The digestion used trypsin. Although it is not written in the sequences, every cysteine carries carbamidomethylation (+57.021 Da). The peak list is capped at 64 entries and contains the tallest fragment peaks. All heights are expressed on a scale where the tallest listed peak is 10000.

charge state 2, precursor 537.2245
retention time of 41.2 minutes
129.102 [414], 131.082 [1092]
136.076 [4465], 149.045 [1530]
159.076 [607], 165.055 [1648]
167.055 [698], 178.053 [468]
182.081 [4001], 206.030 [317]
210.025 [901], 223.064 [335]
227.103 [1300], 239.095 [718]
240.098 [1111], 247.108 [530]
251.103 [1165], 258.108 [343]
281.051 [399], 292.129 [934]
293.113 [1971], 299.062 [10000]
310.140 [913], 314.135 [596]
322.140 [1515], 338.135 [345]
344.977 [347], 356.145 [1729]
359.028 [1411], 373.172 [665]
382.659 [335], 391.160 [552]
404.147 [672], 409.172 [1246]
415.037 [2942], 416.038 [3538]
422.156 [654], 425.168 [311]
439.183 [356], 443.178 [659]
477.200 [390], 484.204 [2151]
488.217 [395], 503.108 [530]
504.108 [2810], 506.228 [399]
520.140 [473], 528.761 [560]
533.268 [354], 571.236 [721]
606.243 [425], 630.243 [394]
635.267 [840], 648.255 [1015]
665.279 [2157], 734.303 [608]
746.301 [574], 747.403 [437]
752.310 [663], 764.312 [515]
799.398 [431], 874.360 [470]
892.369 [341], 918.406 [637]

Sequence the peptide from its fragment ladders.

Precursor (2+) at m/z 537.2245: neutral mass 1072.434 Da.

y ions read from the C-terminal end; the starting point is water plus a proton (19.018):
y1 182.081: +163.063 = Y
y2 310.140: +128.059 = Q
y3 439.183: +129.043 = E
y5 665.279: +226.096 = a gap that may be E + P (this step gives no order)
y6 752.310: +87.031 = S
Subtract the last y ion from the whole peptide (MH+): 321.13 = a stretch that the mass alone does not identify

For the b series, read from the N-terminus and start from a proton (1.007):
b2 159.076: +158.069 = a gap that may be A + S, or G + T (this step gives no order)
b3 322.140: +163.064 = Y
b4 409.172: +87.032 = S
b5 506.228: +97.056 = P
b6 635.267: +129.039 = E
b7 764.312: +129.045 = E
b8 892.369: +128.057 = Q
MH+ - H2O - last b ion: 163.06 = Y

So far the sequence reads <gap 158.069>YSPEEQY, with masses in place of the unread parts.

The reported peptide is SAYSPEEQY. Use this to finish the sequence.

Gap 158.069 -> SA (158.069)
Calculated mass 1072.435 Da; observed 1072.434 Da.

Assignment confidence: confident
Marked peaks: 182.08 is y1 +Y | 310.14 is y2 +Q | 439.18 is y3 +E | 665.28 is y5 +PE | 752.31 is y6 +S | 159.08 is b2 +SA | 322.14 is b3 +Y | 409.17 is b4 +S | 506.23 is b5 +P | 635.27 is b6 +E | 764.31 is b7 +E | 892.37 is b8 +Q | 292.13 is y2-H2O | 293.11 is y2-NH3 | 422.16 is y3-NH3 | 648.26 is y5-NH3 | 734.30 is y6-H2O | 391.16 is b4-H2O | 488.22 is b5-H2O | 746.30 is b7-H2O | 874.36 is b8-H2O | 131.08 is a2 | 314.14 is int SPE | 338.14 is int PEE-H2O | 356.15 is int PEE | 443.18 is int SPEE | 477.20 is int YSPE | 484.20 is int PEEQ | 136.08 is immonium Y